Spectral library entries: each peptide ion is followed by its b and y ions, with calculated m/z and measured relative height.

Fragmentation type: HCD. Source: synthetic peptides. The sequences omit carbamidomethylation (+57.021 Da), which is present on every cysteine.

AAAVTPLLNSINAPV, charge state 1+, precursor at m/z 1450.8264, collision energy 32
1236.695 0.147 [b13]
1165.658 0.078 [b12]
1037.599 0.097 [y10]
938.531 0.338 [b10]
851.499 0.243 [b9]
737.456 0.531 [b8]
624.372 0.553 [b7]
511.287 0.298 [b6]
414.235 1.000 [b5]
313.187 0.475 [b4]
286.176 0.138 [y3]
215.139 0.591 [y2]
214.119 0.585 [b3]
143.081 0.128 [b2]

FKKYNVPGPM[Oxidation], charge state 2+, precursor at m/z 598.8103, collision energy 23
1049.545 0.009 [y9]
934.515 0.098 [b8]
921.450 0.157 [y8]
877.493 0.051 [b7]
793.355 0.029 [y7]
780.440 0.618 [b6]
681.372 0.057 [b5]
630.292 0.020 [y6]
525.276 0.040 [y9²⁺]
516.249 0.073 [y5]
439.250 0.009 [b7²⁺]
417.180 1.000 [y4]
404.266 0.030 [b3]
320.127 0.081 [y3]
276.171 0.107 [b2]
263.106 0.154 [y2]
166.053 0.011 [y1]

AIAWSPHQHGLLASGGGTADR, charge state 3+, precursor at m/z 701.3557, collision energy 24
1211.613 0.035 [y13]
1074.554 0.053 [y12]
1017.532 0.031 [y11]
964.474 0.048 [b20²⁺]
959.469 1.000 [y19²⁺]
923.951 0.523 [y18²⁺]
904.448 0.195 [y10]
871.442 0.049 [b18²⁺]
830.911 0.524 [y17²⁺]
791.364 0.323 [y9]
787.395 0.408 [y16²⁺]
738.869 0.168 [y15²⁺]
735.386 0.110 [b14²⁺]
720.327 0.408 [y8]
691.870 0.268 [b13²⁺]
670.339 0.077 [y14²⁺]
656.352 0.285 [b12²⁺]
633.295 0.213 [y7]
606.310 0.029 [y13²⁺]
599.809 0.303 [b11²⁺]
576.274 0.058 [y6]
543.267 0.069 [b10²⁺]
529.277 0.064 [b5]
442.245 0.068 [b4]
256.166 0.213 [b3]
185.128 0.325 [b2]
175.119 0.092 [y1]

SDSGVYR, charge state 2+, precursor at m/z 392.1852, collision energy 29
696.331 0.128 [y6]
581.304 1.000 [y5]
494.272 0.387 [y4]
437.251 0.163 [y3]
338.182 0.265 [y2]
290.098 0.014 [b3]
203.066 0.384 [b2]
175.119 0.226 [y1]

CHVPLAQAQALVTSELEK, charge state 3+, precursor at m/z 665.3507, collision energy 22
1189.615 0.071 [b11]
1188.647 0.072 [y11]
1117.610 0.141 [y10]
1076.531 0.110 [b10]
1005.493 0.049 [b9]
989.551 0.374 [y9]
918.514 0.517 [y8]
877.435 0.132 [b8]
859.948 0.035 [b16²⁺]
806.398 0.333 [b7]
805.430 0.608 [y7]
799.443 0.018 [y15²⁺]
706.362 0.519 [y6]
695.369 0.102 [b13²⁺]
678.339 0.122 [b6]
658.856 0.014 [y12²⁺]
644.845 0.171 [b12²⁺]
607.302 0.084 [b5]
605.314 0.150 [y5]
595.311 0.404 [b11²⁺]
594.827 0.059 [y11²⁺]
559.309 0.082 [y10²⁺]
538.769 1.000 [b10²⁺]
518.282 0.053 [y4]
503.250 0.336 [b9²⁺]
459.761 0.039 [y8²⁺]
439.221 0.353 [b8²⁺]
403.703 0.237 [b7²⁺]
403.219 0.018 [y7²⁺]
397.165 0.080 [b3]
389.239 0.034 [y3]
339.673 0.064 [b6²⁺]
298.097 0.015 [b2]
276.155 0.030 [y2]
147.113 0.040 [y1]

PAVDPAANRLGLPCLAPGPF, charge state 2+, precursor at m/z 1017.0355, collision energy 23
1864.974 0.003 [y18]
1770.932 0.008 [b18]
1765.905 0.011 [y17]
1650.878 0.066 [y16]
1616.858 0.356 [b16]
1553.826 0.004 [y15]
1545.821 0.052 [b15]
1482.789 0.009 [y14]
1432.737 0.007 [b14]
1411.751 0.012 [y13]
1297.708 0.010 [y12]
1272.706 0.004 [b13]
1175.653 0.187 [b12]
1141.607 0.008 [y11]
1062.569 0.017 [b11]
1028.523 0.017 [y10]
1005.548 0.035 [b10]
971.502 0.013 [y9]
968.509 0.001 [y19²⁺]
934.496 0.006 [b19²⁺]
932.991 0.001 [y18²⁺]
892.464 0.023 [b9]
885.970 0.045 [b18²⁺]
883.456 0.004 [y17²⁺]
858.418 0.164 [y8]
857.459 0.017 [b17²⁺]
825.943 0.044 [y16²⁺]
808.932 0.111 [b16²⁺]
773.414 0.029 [b15²⁺]
761.365 0.002 [y7]
736.362 0.007 [b8]
716.872 0.018 [b14²⁺]
636.857 0.002 [b13²⁺]
622.320 0.015 [b7]
601.334 0.005 [y6]
588.330 0.003 [b12²⁺]
551.282 0.011 [b6]
488.250 0.135 [y5]
480.245 0.005 [b5]
417.213 1.000 [y4]
383.193 0.193 [b4]
320.160 0.076 [y3]
268.166 0.029 [b3]
263.139 0.257 [y2]
169.097 0.046 [b2]
166.086 0.001 [y1]

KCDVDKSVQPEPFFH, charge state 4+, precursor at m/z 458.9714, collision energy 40
932.451 0.012 [b8]
833.382 0.022 [b7]
746.350 0.054 [b6]
618.255 0.180 [b5]
547.266 0.260 [y4]
530.758 0.024 [b9²⁺]
503.228 0.069 [b4]
466.729 0.097 [b8²⁺]
451.214 0.025 [y7²⁺]
450.214 0.098 [y3]
444.219 0.033 [y11³⁺]
417.195 0.051 [b7²⁺]
404.160 0.067 [b3]
373.679 0.008 [b6²⁺]
303.145 0.348 [y2]
289.133 0.035 [b2]
274.137 0.057 [y4²⁺]
156.077 1.000 [y1]

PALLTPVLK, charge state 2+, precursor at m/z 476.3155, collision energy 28
854.571 0.612 [y8]
805.518 0.046 [b8]
783.534 1.000 [y7]
692.434 0.092 [b7]
670.450 0.512 [y6]
593.366 0.018 [b6]
557.366 0.402 [y5]
496.313 0.107 [b5]
456.318 0.343 [y4]
395.265 0.103 [b4]
392.271 0.014 [y7²⁺]
282.181 0.433 [b3]
260.197 0.140 [y2]
169.097 0.912 [b2]
147.113 0.165 [y1]

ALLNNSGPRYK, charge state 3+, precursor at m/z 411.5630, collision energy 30
1048.553 0.009 [y9]
935.469 0.384 [y8]
821.426 0.735 [y7]
707.383 0.633 [y6]
620.352 0.673 [y5]
581.322 0.112 [y10²⁺]
563.330 0.278 [y4]
524.780 1.000 [y9²⁺]
468.238 0.848 [y8²⁺]
466.277 0.022 [y3]
411.217 0.280 [y7²⁺]
354.195 0.092 [y6²⁺]
310.679 0.043 [y5²⁺]
310.176 0.057 [y2]
185.128 0.526 [b2]
147.113 0.121 [y1]

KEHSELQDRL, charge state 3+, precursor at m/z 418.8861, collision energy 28
860.447 0.063 [y7]
773.415 0.065 [y6]
724.362 0.049 [b6]
644.373 0.433 [y5]
611.278 0.176 [b5]
563.778 0.043 [y9²⁺]
562.278 0.009 [b9²⁺]
531.289 1.000 [y4]
499.257 0.030 [y8²⁺]
484.228 0.012 [b8²⁺]
482.236 0.043 [b4]
430.727 0.006 [y7²⁺]
426.714 0.020 [b7²⁺]
403.230 0.441 [y3]
395.204 0.147 [b3]
362.685 0.132 [b6²⁺]
322.690 0.062 [y5²⁺]
306.143 0.131 [b5²⁺]
288.203 0.127 [y2]
266.148 0.032 [y4²⁺]
258.145 0.018 [b2]
241.622 0.030 [b4²⁺]
198.106 0.022 [b3²⁺]
132.102 0.012 [y1]

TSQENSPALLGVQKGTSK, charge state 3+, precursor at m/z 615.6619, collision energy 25
1198.715 0.029 [y12]
1030.625 0.009 [y10]
928.437 0.031 [b9]
917.541 0.060 [y9]
872.465 0.114 [y17²⁺]
828.949 0.687 [y16²⁺]
815.353 0.032 [b8]
804.457 0.153 [y8]
764.920 1.000 [y15²⁺]
700.399 0.596 [y14²⁺]
648.367 0.038 [y6]
647.263 0.009 [b6]
643.377 0.286 [y13²⁺]
599.861 0.425 [y12²⁺]
560.231 0.031 [b5]
520.309 0.009 [y5]
515.816 0.037 [y10²⁺]
459.274 0.064 [y9²⁺]
446.188 0.056 [b4]
402.732 0.045 [y8²⁺]
392.214 0.013 [y4]
317.146 0.030 [b3]
234.145 0.007 [y2]
189.087 0.170 [b2]
147.113 0.009 [y1]

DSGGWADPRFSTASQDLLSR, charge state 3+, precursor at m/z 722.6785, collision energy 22
1348.592 0.006 [b13]
1224.622 0.004 [y11]
1077.553 0.006 [y10]
990.521 0.021 [y9]
982.485 0.217 [y18²⁺]
953.974 0.126 [y17²⁺]
952.942 0.005 [b18²⁺]
925.463 0.179 [y16²⁺]
889.474 0.023 [y8]
839.858 0.008 [b16²⁺]
832.424 0.520 [y15²⁺]
818.437 0.070 [y7]
796.905 0.179 [y14²⁺]
782.345 0.006 [b15²⁺]
739.392 1.000 [y13²⁺]
731.405 0.042 [y6]
718.315 0.009 [b14²⁺]
690.865 0.011 [y12²⁺]
689.253 0.074 [b7]
674.799 0.021 [b13²⁺]
639.281 0.009 [b12²⁺]
603.346 0.050 [y5]
588.757 0.009 [b11²⁺]
574.226 0.059 [b6]
503.188 0.126 [b5]
495.764 0.006 [y9²⁺]
488.319 0.026 [y4]
445.241 0.005 [y8²⁺]
409.722 0.016 [y7²⁺]
375.235 0.014 [y3]
366.206 0.005 [y6²⁺]
317.109 0.088 [b4]
302.177 0.004 [y5²⁺]
262.151 0.017 [y2]
260.088 0.012 [b3]
203.066 0.065 [b2]
175.119 0.007 [y1]

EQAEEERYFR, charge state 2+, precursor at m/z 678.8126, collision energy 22
1182.506 0.267 [b9]
872.374 0.055 [b7]
770.394 0.132 [y5]
716.273 0.143 [b6]
641.352 0.254 [y4]
614.291 1.000 [y9²⁺]
587.231 0.079 [b5]
550.262 0.055 [y8²⁺]
450.222 0.146 [y6²⁺]
385.701 0.156 [y5²⁺]
258.108 0.074 [b2]
175.119 0.314 [y1]